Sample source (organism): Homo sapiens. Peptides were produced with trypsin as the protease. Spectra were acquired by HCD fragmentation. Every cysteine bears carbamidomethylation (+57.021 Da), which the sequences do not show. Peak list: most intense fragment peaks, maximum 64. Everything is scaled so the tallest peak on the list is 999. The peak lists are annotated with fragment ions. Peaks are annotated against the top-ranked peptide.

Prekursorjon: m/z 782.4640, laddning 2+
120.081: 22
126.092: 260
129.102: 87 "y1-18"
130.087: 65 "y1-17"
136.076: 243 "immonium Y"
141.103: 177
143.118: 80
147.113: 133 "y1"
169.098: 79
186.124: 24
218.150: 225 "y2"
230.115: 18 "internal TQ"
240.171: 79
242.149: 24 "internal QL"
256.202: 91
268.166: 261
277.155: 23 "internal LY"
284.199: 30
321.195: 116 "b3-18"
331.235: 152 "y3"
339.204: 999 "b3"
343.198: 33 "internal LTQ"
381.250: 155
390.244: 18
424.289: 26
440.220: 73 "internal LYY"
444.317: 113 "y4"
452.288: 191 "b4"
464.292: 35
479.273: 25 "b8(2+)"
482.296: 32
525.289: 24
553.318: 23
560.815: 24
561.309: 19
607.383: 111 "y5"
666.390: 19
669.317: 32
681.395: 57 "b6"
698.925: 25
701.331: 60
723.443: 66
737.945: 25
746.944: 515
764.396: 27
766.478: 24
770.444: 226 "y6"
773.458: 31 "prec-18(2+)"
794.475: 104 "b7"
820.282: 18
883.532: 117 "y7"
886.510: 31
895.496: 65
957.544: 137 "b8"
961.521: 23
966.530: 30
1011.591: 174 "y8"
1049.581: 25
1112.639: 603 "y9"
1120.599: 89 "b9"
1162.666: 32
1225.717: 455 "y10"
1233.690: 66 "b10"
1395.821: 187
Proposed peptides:
1. (ac)-APKLTQLYYLLAK (prob. 0.85)
2. APK(ac)LTQLYYLLAK (prob. 0.10)
Same sequence; the site is what is uncertain.
PTMs: acetylation on the N-terminus
Molecular formula: C76H122N16O19
Calculated mass: 1562.9072 Da
Error: +4.0 ppm
Explained intensity: 64%
Bond coverage: 10 of 12
Order taken from the database: A1-K3